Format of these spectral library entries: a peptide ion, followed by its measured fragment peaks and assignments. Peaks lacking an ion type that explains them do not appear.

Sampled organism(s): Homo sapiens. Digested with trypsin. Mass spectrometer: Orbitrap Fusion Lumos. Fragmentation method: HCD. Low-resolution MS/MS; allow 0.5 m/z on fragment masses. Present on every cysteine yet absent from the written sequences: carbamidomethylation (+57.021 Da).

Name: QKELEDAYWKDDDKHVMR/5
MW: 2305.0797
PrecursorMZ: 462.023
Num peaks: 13
159.00 100 immonium W
175.13 73 y1
240.09 24 b2-NH3
306.19 25 y2
335.71 24 y5²⁺
405.17 66 y3
482.27 32 b4-NH3
508.26 25 y8²⁺ or b12³⁺
542.30 71 y4
572.14 40 y9²⁺
665.27 16 y10²⁺
1015.40 30 y8
1016.47 18 y8+i
Conf.: 99%